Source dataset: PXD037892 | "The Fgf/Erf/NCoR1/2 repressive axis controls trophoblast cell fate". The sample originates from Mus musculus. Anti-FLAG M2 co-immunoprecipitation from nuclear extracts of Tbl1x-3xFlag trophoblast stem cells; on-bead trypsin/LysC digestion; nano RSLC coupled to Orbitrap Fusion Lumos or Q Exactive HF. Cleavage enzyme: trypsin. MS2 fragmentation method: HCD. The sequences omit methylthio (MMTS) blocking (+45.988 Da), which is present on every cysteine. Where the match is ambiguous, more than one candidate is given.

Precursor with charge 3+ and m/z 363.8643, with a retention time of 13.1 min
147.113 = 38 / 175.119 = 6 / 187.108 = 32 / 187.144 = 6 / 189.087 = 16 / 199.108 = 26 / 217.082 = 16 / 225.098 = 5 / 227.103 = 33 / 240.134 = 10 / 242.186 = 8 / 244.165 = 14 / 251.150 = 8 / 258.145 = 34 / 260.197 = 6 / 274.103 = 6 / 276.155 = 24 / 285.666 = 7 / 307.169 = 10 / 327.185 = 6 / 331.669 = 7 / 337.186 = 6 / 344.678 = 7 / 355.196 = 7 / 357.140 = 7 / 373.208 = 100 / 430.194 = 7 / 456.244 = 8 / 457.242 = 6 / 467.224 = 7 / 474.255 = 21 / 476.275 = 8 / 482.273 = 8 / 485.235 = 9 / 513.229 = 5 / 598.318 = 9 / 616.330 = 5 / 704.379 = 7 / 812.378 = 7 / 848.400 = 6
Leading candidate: LKSEGTTPEK
Posterior probability: 99%
Mods: none; Precursor error: -0.3 ppm; Backbone bonds with an ion: 6 of 9; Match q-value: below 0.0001; Protein: Myb-binding protein 1A (Mybbp1a, Q7TPV4); Position in protein: 1185-1194; Order not shown by the fragments: L1-K2, S3-G5
Fragment assignments:
y1	147.113
y3^2+	187.108
SE-CO internal	189.087
TP internal	199.108
SE internal	217.082
PE internal	227.103
b2	242.186
b5^2+	258.145
SEG internal	274.103
y2	276.155
y3-H2O	355.196
y3	373.208
y4-H2O	456.244
y4	474.255
b6-H2O	598.318
b6	616.330
y8	848.400